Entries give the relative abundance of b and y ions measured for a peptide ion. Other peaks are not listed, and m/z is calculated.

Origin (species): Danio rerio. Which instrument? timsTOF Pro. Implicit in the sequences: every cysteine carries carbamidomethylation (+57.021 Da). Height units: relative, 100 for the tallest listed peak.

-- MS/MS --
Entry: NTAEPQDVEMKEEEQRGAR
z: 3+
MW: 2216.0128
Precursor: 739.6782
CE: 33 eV
#	m/z	I(rel) %	label
1	216.098	19.2	b2
2	287.135	7.0	b3
3	303.178	11.4	y3
4	358.694	2.7	y6(2+)
5	416.178	19.2	b4
6	423.215	18.2	y7(2+)
7	487.736	13.3	y8(2+)
8	513.230	2.4	b5
9	551.784	10.0	y9(2+)
10	587.337	10.3	y5
11	617.304	11.4	y10(2+)
12	681.825	11.9	y11(2+)
13	716.380	8.7	y6
14	731.359	18.4	y12(2+)
15	788.873	26.8	y13(2+)
16	845.422	8.9	y7
17	852.902	12.7	y14(2+)
18	855.384	6.0	b8
19	901.429	100.0	y15(2+)
20	957.929	12.2	b16(2+)
21	965.950	36.3	y16(2+)
22	974.465	13.8	y8
23	984.427	4.1	b9
24	1001.468	44.2	y17(2+)

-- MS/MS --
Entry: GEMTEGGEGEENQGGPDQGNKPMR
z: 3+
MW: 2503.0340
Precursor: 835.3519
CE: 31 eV
#	m/z	I(rel) %	label
1	318.112	77.1	b3
2	403.212	60.8	y3
3	415.719	47.3	y7(2+)
4	419.159	45.9	b4
5	521.759	44.6	y9(2+)
6	531.307	28.4	y4
7	548.202	93.3	b5
8	578.780	52.7	y11(2+)
9	605.224	85.2	b6
10	642.809	70.3	y12(2+)
11	699.831	41.9	y13(2+)
12	702.372	31.1	y6
13	764.352	36.5	y14(2+)
14	791.288	45.9	b8
15	828.873	58.1	y15(2+)
16	830.430	66.2	y7
17	857.384	62.2	y16(2+)
18	921.905	59.5	y17(2+)
19	950.416	64.8	y18(2+)
20	977.352	14.9	b10
21	978.927	100.0	y19(2+)
22	1043.448	31.1	y20(2+)
23	1093.972	48.7	y21(2+)
24	1106.394	67.6	b11
25	1159.492	37.8	y22(2+)
26	1405.517	59.5	b14

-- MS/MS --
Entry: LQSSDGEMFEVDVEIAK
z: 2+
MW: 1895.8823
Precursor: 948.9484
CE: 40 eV
#	m/z	I(rel) %	label
1	218.150	86.2	y2
2	242.150	72.4	b2
3	329.182	100.0	b3
4	331.234	43.1	y3
5	416.214	87.9	b4
6	460.277	84.5	y4
7	531.241	70.7	b5
8	559.345	75.9	y5
9	588.262	15.5	b6
10	674.372	93.1	y6
11	717.305	55.2	b7
12	773.440	51.7	y7
13	848.345	32.8	b8
14	902.483	36.2	y8
15	995.414	15.5	b9
16	1049.551	50.0	y9
17	1180.592	19.0	y10
18	1481.683	17.2	y13
19	1655.747	31.0	y15

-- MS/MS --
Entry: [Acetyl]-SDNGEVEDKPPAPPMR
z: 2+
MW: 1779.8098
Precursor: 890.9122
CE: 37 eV
#	m/z	I(rel) %	label
1	359.120	19.6	b3
2	403.212	71.7	y3
3	416.141	100.0	b4
4	500.265	97.8	y4
5	545.184	97.8	b5
6	571.302	100.0	y5
7	644.252	95.7	b6
8	668.355	19.6	y6
9	765.408	30.4	y7
10	773.295	80.4	b7

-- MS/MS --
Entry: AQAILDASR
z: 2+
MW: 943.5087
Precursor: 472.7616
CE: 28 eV
#	m/z	I(rel) %	label
1	200.103	18.2	b2
2	262.151	6.6	y2
3	271.140	19.9	b3
4	333.188	81.1	y3
5	384.224	3.1	b4
6	448.215	39.5	y4
7	497.308	10.5	b5
8	561.299	100.0	y5
9	612.335	17.8	b6
10	674.383	54.9	y6
11	745.420	64.4	y7
12	873.479	3.1	y8

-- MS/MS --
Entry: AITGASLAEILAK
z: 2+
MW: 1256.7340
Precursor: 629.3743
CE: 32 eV
#	m/z	I(rel) %	label
1	331.234	92.9	y3
2	343.198	31.0	b4
3	414.235	47.6	b5
4	573.361	92.9	y5
5	614.351	100.0	b7
6	644.398	73.8	y6
7	757.482	69.0	y7
8	844.514	76.2	y8
9	972.572	42.8	y10
10	1073.620	33.3	y11

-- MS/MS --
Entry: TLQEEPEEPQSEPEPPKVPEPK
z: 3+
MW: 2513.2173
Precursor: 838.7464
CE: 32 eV
#	m/z	I(rel) %	label
1	215.139	9.8	b2
2	343.198	26.1	b3
3	373.208	39.9	y3
4	446.269	69.3	y8(2+)
5	470.261	34.6	y4
6	472.240	34.0	b4
7	559.316	27.4	y10(2+)
8	601.283	94.8	b5
9	623.838	51.6	y11(2+)
10	698.336	24.2	b6
11	779.909	34.0	y14(2+)
12	794.477	28.8	y7
13	827.378	5.9	b7
14	844.430	41.2	y15(2+)
15	891.530	26.1	y8
16	908.952	7.8	y16(2+)
17	956.421	17.0	b8
18	957.478	100.0	y17(2+)
19	1022.000	43.8	y18(2+)
20	1022.989	31.4	b18(2+)
21	1086.521	40.5	y19(2+)
22	1117.625	13.7	y10
23	1150.550	27.4	y20(2+)

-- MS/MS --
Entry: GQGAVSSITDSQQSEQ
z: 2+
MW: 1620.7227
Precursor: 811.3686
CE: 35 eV
#	m/z	I(rel) %	label
1	243.109	100.0	b3
2	276.119	19.0	y2
3	314.146	75.9	b4
4	363.151	74.1	y3
5	413.214	50.0	b5
6	491.210	58.6	y4
7	500.246	37.9	b6
8	587.278	19.0	b7
9	619.268	58.6	y5
10	700.362	53.5	b8
11	706.300	41.4	y6
12	801.410	32.8	b9
13	821.327	39.6	y7
14	916.437	36.2	b10
15	922.375	15.5	y8
16	1035.459	20.7	y9
17	1122.491	29.3	y10
18	1131.528	19.0	b12
19	1209.523	60.4	y11
20	1259.586	19.0	b13
21	1346.618	17.2	b14
22	1475.661	34.5	b15

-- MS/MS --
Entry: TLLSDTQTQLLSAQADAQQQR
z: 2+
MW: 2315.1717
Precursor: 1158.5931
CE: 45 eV
#	m/z	I(rel) %	label
1	215.139	24.6	b2
2	303.178	26.3	y2
3	328.223	19.5	b3
4	415.255	25.4	b4
5	431.236	65.2	y3
6	530.282	39.0	b5
7	559.295	89.8	y4
8	630.332	63.6	y5
9	631.330	36.5	b6
10	745.359	35.6	y6
11	759.388	77.1	b7
12	816.396	100.0	y7
13	860.436	29.7	b8
14	944.454	43.2	y8
15	988.495	23.7	b9
16	1015.492	42.4	y9
17	1101.579	78.8	b10
18	1102.524	45.8	y10
19	1214.663	16.1	b11
20	1215.608	34.7	y11
21	1328.692	15.3	y12
22	1372.732	7.6	b13
23	1500.790	33.1	b14
24	1557.798	19.5	y14
25	1571.828	22.9	b15

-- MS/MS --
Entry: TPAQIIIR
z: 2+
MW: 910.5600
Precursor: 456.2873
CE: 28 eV
#	m/z	I(rel) %	label
1	270.145	2.9	b3
2	288.203	7.6	y2
3	398.203	10.5	b4
4	401.287	21.0	y3
5	511.287	6.4	b5
6	514.371	31.4	y4
7	642.430	65.6	y5
8	713.467	100.0	y6
9	737.456	6.0	b7
10	810.520	6.8	y7